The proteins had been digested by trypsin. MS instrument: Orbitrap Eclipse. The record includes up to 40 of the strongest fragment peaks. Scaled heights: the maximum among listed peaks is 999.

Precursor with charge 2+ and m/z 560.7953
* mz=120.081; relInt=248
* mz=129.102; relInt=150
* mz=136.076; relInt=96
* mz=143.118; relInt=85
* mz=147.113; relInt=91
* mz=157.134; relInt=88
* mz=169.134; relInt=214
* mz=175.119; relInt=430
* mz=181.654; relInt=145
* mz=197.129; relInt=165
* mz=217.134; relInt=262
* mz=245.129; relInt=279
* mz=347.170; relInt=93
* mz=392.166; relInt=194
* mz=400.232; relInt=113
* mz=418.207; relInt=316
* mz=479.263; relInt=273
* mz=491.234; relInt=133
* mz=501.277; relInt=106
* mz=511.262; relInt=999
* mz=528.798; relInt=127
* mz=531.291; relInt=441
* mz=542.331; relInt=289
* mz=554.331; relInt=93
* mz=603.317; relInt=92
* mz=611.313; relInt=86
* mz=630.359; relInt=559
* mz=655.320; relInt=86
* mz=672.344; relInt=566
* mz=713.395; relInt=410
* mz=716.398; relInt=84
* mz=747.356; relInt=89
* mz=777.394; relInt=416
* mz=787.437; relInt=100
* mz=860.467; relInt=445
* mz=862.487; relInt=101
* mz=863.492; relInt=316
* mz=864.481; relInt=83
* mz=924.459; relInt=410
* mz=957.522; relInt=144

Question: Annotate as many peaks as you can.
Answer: 175.12 -> y1 +R, 347.17 -> y3 +GD, 418.21 -> y4 +A, 531.29 -> y5 +L, 630.36 -> y6 +V, 777.39 -> y7 +M(+15.99), 924.46 -> y8 +F, 511.26 -> y9++ +P, 197.13 -> b2 +VP, 491.23 -> b4 +FM(+15.99), 713.40 -> y7-CH4SO, 860.47 -> y8-CH4SO, 957.52 -> y9-CH4SO, 479.26 -> y9-CH4SO++, 169.13 -> a2, 528.80 -> parent-CH4SO++, 217.13 -> internal PF-CO, 245.13 -> internal PF, 392.17 -> internal PFM(+15.99), 120.08 -> immonium F

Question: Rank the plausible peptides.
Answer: VPFM(+15.99)VLAGDR
Reliability: 99%
Lower-ranked matches: none found

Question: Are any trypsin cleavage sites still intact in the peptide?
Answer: No.

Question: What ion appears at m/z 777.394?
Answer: The signal at m/z 777.394 corresponds to y7, namely the last 7 residues (MVLAGDR), charge 1+.

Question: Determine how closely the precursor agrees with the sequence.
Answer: Computed m/z 560.7946, giving +1.2 ppm error.

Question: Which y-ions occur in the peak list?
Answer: y1, y3, y4, y5, y6, y7, y8 and y9.